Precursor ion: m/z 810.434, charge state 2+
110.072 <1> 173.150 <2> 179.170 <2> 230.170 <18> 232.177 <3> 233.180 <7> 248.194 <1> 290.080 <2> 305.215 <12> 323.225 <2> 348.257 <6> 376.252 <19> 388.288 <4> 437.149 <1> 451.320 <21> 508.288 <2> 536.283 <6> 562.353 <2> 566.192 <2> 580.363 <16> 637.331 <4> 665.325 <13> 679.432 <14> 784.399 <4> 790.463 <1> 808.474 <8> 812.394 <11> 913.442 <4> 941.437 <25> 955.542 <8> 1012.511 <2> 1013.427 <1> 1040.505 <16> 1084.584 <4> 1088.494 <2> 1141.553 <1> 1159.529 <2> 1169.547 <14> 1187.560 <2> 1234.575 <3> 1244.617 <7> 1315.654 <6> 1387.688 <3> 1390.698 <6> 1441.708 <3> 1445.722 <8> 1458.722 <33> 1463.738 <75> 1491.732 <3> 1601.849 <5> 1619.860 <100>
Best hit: (+304.21)-AC(+57.02)EFEVEK(+304.21)
Confidence in the match: 99%
Also possible: none
Chemical formula: C59[13C]14H116N12[15N]4O22S | Calculated mass: 1618.8522 Da | Backbone bonds with an ion: 7 of 7 | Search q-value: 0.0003 | Protein: Titin (TTN, A0A9F5I8Y1) | Neutral mass: 1618.853 Da | Order not shown by the fragments: none
Fragment assignments:
mz,ion
305.215,intact tag
348.257,a1+
376.252,b1+
437.149,internal C(+57.02)EF
451.320,y1+
508.288,a2+
536.283,b2+
562.353,y2-H2O+
566.192,internal C(+57.02)EFE
580.363,y2+
637.331,a3+
665.325,b3+
679.432,y3+
784.399,a4+
790.463,y4-H2O+
808.474,y4+
812.394,b4+
913.442,a5+
941.437,b5+
955.542,y5+
1012.511,a6+
1040.505,b6+
1084.584,y6+
1141.553,a7+
1169.547,b7+
1244.617,y7+
1619.860,precursor+

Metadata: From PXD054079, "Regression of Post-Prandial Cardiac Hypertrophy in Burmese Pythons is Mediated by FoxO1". The sample under study is from Python bivittatus. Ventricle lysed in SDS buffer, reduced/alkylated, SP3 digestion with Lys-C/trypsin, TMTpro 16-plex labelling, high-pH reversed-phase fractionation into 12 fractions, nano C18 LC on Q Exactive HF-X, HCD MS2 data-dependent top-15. Conditions of this sample: material: heart ventricle tissue; mixed: pooled feeding timepoints (TMT multiplex). Protein cleavage by trypsin. The spectra were recorded on Q Exactive HF-X. Charge deconvolution was applied to those fragments whose charge was readable.